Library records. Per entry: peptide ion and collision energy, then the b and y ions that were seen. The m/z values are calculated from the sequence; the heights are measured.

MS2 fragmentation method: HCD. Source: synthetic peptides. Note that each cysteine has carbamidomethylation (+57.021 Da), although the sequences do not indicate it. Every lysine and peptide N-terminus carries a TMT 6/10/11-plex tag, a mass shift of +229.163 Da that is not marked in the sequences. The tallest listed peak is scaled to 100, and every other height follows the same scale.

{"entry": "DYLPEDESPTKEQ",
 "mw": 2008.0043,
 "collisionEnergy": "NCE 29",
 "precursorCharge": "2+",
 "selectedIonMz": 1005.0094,
 "mz": [345.197, 508.260, 621.345, 633.377, 694.841, 718.397, 734.425, 751.383, 831.477, 847.440, 867.454, 918.509, 931.975, 962.467, 1047.552, 1091.509, 1162.579, 1178.542, 1291.621, 1376.642, 1388.674, 1501.758, 1664.822],
 "intensity": [55, 65, 100, 7, 4, 2, 2, 2, 29, 8, 17, 22, 35, 30, 27, 10, 8, 8, 3, 2, 61, 7, 8],
 "annotation": ["b1", "b2", "b3", "y3", "y10++", "b4", "y4", "y11++", "y5", "b5", "b11++", "y6", "b12++", "b6", "y7", "b7", "y8", "b8", "y9", "b10", "y10", "y11", "y12"]}

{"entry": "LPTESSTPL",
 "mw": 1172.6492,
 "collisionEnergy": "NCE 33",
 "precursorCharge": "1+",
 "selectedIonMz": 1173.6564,
 "mz": [229.155, 343.254, 440.307, 541.355, 670.397, 757.429, 831.409, 844.461, 945.509],
 "intensity": [17, 100, 7, 13, 33, 27, 12, 41, 65],
 "annotation": ["y2", "b1", "b2", "b3", "b4", "b5", "y8", "b6", "b7"]}

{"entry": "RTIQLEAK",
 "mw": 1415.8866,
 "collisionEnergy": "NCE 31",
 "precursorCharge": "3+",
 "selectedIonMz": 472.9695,
 "mz": [193.639, 244.163, 300.705, 345.223, 364.734, 376.276, 409.253, 447.313, 485.798, 487.319, 521.316, 576.355, 600.403, 689.440, 728.462, 817.498, 930.582, 970.588, 1041.625],
 "intensity": [6, 15, 8, 12, 40, 79, 6, 100, 58, 19, 8, 73, 17, 42, 12, 10, 12, 12, 8],
 "annotation": ["b1++", "b2++", "b3++", "y4++", "b4++", "y1", "y5++", "y2", "b6++", "b2", "b7++", "y3", "b3", "y4", "b4", "y5", "y6", "b6", "b7"]}

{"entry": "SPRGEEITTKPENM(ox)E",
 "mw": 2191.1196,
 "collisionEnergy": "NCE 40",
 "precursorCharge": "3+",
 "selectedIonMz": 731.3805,
 "mz": [148.060, 285.682, 295.096, 314.192, 317.202, 378.714, 409.139, 443.235, 499.777, 550.301, 570.356, 600.825, 635.234, 756.420, 779.454, 885.463, 892.501, 949.523, 998.547, 1200.642],
 "intensity": [13, 35, 10, 7, 45, 51, 10, 100, 20, 14, 7, 14, 31, 13, 53, 23, 7, 9, 5, 12],
 "annotation": ["y1", "b3++", "y2", "b4++", "b1", "b5++", "y3", "b6++", "b7++", "b8++", "b3", "b9++", "y5", "b5", "b10++", "b6", "b12++", "b13++", "b7", "b9"]}

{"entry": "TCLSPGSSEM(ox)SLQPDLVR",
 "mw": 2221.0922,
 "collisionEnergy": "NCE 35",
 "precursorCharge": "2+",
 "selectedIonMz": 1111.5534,
 "mz": [175.119, 274.187, 331.218, 387.271, 491.249, 502.298, 599.351, 604.333, 691.365, 727.410, 840.494, 845.439, 927.526, 932.471, 1019.503, 1074.561, 1148.546, 1290.636, 1382.613, 1495.697, 1531.742, 1618.774],
 "intensity": [37, 7, 30, 77, 60, 3, 33, 57, 100, 10, 20, 7, 17, 13, 10, 10, 20, 7, 3, 3, 13, 3],
 "annotation": ["y1", "y2", "b1", "y3", "b2", "y4", "y5", "b3", "b4", "y6", "y7", "b6", "y8", "b7", "b8", "y9", "b9", "y11", "b11", "b12", "y14", "y15"]}

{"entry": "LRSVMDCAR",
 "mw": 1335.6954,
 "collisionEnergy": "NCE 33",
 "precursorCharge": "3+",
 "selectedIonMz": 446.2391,
 "mz": [175.119, 246.156, 250.181, 293.697, 326.631, 343.254, 406.187, 408.752, 466.265, 497.731, 521.214, 546.281, 581.799, 652.254, 751.323, 838.355],
 "intensity": [25, 5, 17, 9, 3, 4, 51, 7, 100, 2, 37, 29, 15, 31, 6, 7],
 "annotation": ["y1", "y2", "b2++", "b3++", "y5++", "b1", "y3", "b5++", "b6++", "y8++", "y4", "b7++", "b8++", "y5", "y6", "y7"]}

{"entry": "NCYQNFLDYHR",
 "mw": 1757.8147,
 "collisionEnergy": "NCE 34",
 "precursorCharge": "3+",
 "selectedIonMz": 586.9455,
 "mz": [175.119, 238.124, 295.638, 312.178, 344.213, 352.180, 425.714, 475.241, 504.244, 590.268, 667.307, 703.352, 795.366, 850.421, 909.409, 964.464, 1056.477],
 "intensity": [39, 5, 4, 10, 14, 4, 4, 55, 100, 74, 48, 56, 37, 23, 39, 28, 7],
 "annotation": ["y1", "y3++", "y4++", "y2", "b1", "y5++", "y6++", "y3", "b2", "y4", "b3", "y5", "b4", "y6", "b5", "y7", "b6"]}

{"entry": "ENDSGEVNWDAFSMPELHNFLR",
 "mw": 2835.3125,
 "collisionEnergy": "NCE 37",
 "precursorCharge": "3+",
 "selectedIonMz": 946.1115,
 "mz": [175.119, 288.203, 343.690, 359.213, 400.232, 435.271, 464.754, 473.256, 513.280, 549.314, 578.800, 588.283, 675.315, 686.373, 732.336, 799.457, 861.379, 928.500, 960.447, 1025.553, 1074.490, 1156.593, 1243.625, 1260.569, 1375.596, 1390.694, 1446.633, 1461.731, 1576.758, 1762.837],
 "intensity": [10, 3, 4, 6, 3, 6, 2, 4, 20, 14, 3, 27, 16, 18, 19, 21, 100, 9, 52, 90, 57, 17, 33, 3, 11, 14, 6, 12, 8, 1],
 "annotation": ["y1", "y2", "y5++", "b1", "y6++", "y3", "y7++", "b2", "y8++", "y4", "y9++", "b3", "b4", "y5", "b5", "y6", "b6", "y7", "b7", "y8", "b8", "y9", "y10", "b9", "b10", "y11", "b11", "y12", "y13", "y14"]}

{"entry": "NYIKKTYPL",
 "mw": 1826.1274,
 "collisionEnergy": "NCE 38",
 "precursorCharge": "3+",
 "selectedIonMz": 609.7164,
 "mz": [229.155, 344.213, 392.218, 489.313, 507.276, 604.394, 620.361, 660.936, 667.942, 718.466, 742.468, 799.997, 850.524, 977.618, 1207.781],
 "intensity": [100, 36, 13, 12, 26, 30, 17, 14, 9, 16, 16, 32, 12, 3, 3],
 "annotation": ["y2", "b1", "y3", "b4++", "b2", "y6++", "b3", "y7++", "b5++", "b6++", "y8++", "b7++", "y5", "b4", "y6"]}

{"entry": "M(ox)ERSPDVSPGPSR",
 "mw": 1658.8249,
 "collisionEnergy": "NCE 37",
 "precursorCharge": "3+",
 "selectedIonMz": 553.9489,
 "mz": [175.119, 257.143, 300.659, 331.678, 359.204, 375.194, 377.206, 416.225, 456.233, 481.234, 506.248, 513.278, 530.768, 574.284, 577.799, 600.310, 642.321, 651.321, 699.378, 743.364, 814.405, 911.458, 961.461, 998.490, 1147.562],
 "intensity": [36, 19, 4, 11, 7, 4, 2, 15, 5, 38, 1, 69, 3, 11, 15, 40, 24, 20, 100, 8, 9, 30, 2, 12, 2],
 "annotation": ["y1", "y5++", "y6++", "b3++", "y3", "b4++", "b1", "y4", "y9++", "b6++", "b2", "y5", "b7++", "b8++", "y11++", "y6", "y12++", "b10++", "y7", "b12++", "y8", "y9", "b6", "y10", "b8"]}

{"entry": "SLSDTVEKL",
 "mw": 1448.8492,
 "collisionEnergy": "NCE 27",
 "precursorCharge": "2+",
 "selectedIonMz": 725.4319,
 "mz": [317.202, 430.286, 489.360, 517.318, 618.402, 632.345, 659.885, 733.393, 818.518, 832.461, 933.545, 961.504, 1020.577, 1133.661],
 "intensity": [29, 25, 40, 12, 20, 100, 74, 14, 74, 12, 11, 22, 19, 11],
 "annotation": ["b1", "b2", "y2", "b3", "y3", "b4", "b8++", "b5", "y5", "b6", "y6", "b7", "y7", "y8"]}